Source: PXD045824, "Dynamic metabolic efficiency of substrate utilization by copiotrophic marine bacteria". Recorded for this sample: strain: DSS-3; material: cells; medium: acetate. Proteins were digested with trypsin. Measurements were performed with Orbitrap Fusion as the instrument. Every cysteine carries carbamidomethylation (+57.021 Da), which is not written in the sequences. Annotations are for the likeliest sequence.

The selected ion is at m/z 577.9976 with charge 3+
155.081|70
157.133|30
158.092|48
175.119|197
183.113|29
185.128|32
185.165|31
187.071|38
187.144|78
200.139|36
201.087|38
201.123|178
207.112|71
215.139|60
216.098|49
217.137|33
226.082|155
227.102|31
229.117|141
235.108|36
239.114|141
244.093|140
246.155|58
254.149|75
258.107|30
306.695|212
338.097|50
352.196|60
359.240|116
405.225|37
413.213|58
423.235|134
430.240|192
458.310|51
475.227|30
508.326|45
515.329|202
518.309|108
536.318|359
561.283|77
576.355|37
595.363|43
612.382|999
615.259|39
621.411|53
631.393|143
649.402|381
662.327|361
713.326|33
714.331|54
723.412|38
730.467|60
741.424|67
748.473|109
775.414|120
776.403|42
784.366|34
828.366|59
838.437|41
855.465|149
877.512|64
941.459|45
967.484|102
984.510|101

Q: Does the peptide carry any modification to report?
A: No, none.

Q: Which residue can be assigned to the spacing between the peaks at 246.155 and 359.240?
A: The residue matching the gap of 113.085 is leucine or isoleucine (L/I), residue mass 113.084.

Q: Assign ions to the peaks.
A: 155.08: internal-PG, 157.13: internal-IA-28, 158.09: y1-17, 175.12: y1, 185.13: internal-IA, 187.14: internal-TI-28, 201.12: internal-VE-28, 215.14: internal-TI, 216.10: internal-EN-28, 226.08: internal-EN-18, 227.10: internal-EP, 229.12: internal-VE, 239.11: b2, 244.09: internal-EN, 246.16: y2, 254.15: internal-PGV, 306.70: y6^2, 352.20: b3, 359.24: y3, 405.23: b4-18, 423.24: b4, 458.31: y4, 508.33: a5, 515.33: y5, 518.31: b5-18, 536.32: b5, 612.38: y6, 621.41: a6, 631.39: b6-18, 649.40: b6, 723.41: y7-18, 741.42: y7, 748.47: b7, 838.44: y8-17, 855.47: y8, 877.51: b8, 967.48: y9-17, 984.51: y9

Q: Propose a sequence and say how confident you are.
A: HTIALLVENEPGVLAR
Chance of being right: 99%
Competing matches: -